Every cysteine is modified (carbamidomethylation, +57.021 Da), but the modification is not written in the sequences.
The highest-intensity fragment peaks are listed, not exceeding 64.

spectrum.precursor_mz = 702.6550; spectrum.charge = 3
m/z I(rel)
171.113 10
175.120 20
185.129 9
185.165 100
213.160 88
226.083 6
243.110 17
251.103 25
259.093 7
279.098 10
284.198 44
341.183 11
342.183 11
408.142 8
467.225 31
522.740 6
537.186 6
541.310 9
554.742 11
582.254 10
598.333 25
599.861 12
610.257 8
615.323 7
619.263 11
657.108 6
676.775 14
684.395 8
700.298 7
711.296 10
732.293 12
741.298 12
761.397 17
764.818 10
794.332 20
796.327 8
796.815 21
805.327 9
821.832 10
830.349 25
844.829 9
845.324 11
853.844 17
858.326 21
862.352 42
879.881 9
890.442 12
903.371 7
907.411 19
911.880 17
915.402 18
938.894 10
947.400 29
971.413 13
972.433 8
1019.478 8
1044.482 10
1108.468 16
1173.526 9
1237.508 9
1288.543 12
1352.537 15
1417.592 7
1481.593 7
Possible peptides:
1. VLAVNQEN[Deamidated]EHLM[Oxidation]EDYER - confident
Modified residues: deamidation on N8 and oxidation on M12; Molecular formula: C88H136N24O34S; Calculated monoisotopic mass: 2104.9371 Da; Share of listed intensity explained: 79%; Source protein: Alpha-actinin-4 (Actn4, P57780); Location: 285-301; Species: Mus musculus; Measured neutral mass: 2104.943 Da; Order taken from the database: V1-L2, Y15-E16
Interpreted peaks:
171.113: AV internal
175.120: y1
185.129: LA internal
185.165: a2
213.160: b2
243.110: NQ internal
251.103: DY-CO internal
279.098: DY internal
284.198: b3
408.142: EDY internal
467.225: y3
522.740: y8-CH4SO 2+
537.186: EDYE internal
554.742: y8 2+
582.254: y4
610.257: y9-H2O 2+
619.263: y9 2+
676.775: y10 2+
711.296: y5
732.293: y11-H2O 2+
741.298: y11 2+
794.332: y6-CH4SO
796.327: y12-H2O 2+
796.815: y12-NH3 2+
805.327: y12 2+
830.349: y13-CH4SO 2+
853.844: y13-NH3 2+
858.326: y6
862.352: y13 2+
879.881: y14-CH4SO 2+
903.371: y14-NH3 2+
911.880: y14 2+
915.402: y15-CH4SO 2+
938.894: y15-NH3 2+
947.400: y15 2+
971.413: y7
1044.482: y8-CH4SO
1108.468: y8
1173.526: y9-CH4SO
1237.508: y9
1288.543: y10-CH4SO
1352.537: y10
1417.592: y11-CH4SO
1481.593: y11

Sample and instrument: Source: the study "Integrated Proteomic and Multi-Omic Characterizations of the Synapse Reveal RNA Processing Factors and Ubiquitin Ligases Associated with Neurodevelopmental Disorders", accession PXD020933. Organisms in this study: Homo sapiens and Mus musculus. Recorded for this sample: material: cortex; genotype: wild type; treatment: immunoprecipitation with anti-CUL3; time: adult; extract: immunoprecipitate. Enzymatic digestion was performed using trypsin. The measurements used Q Exactive as the mass spectrometer and HCD for fragmentation.